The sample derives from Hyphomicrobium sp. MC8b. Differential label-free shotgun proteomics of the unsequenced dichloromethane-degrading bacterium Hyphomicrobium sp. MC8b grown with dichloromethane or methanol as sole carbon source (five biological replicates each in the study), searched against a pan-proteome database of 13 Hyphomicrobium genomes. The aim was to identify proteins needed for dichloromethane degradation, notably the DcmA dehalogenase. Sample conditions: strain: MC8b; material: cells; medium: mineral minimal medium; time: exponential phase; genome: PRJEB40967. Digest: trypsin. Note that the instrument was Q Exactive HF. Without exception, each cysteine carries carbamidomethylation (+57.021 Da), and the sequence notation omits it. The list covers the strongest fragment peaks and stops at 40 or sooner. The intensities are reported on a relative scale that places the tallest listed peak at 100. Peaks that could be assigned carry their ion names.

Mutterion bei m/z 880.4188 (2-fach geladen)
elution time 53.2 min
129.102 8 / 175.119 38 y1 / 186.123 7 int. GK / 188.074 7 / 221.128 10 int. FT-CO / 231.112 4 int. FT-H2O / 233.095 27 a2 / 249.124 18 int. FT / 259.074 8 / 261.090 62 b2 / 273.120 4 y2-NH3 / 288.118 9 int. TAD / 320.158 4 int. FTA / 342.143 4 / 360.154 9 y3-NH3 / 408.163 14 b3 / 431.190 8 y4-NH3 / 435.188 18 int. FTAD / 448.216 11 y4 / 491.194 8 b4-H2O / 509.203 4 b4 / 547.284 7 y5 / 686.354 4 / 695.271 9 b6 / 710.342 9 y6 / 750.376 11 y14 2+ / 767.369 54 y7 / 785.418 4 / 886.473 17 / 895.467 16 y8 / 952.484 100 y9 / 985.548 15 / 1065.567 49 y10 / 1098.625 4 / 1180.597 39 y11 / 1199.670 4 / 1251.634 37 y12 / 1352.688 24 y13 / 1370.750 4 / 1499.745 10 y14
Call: MEFTADIGKGYVASDR
How sure: 99%
Modifications: none
Molecular formula: C76H118N20O26S
Cleavages seen: 12 of 15
Protein: DNA-directed RNA polymerase subunit alpha (rpoA, A0A1I7NCP4)
Measured neutral mass: 1758.823 Da
Order not fixed by the main ion series: M1-E2, A13-D15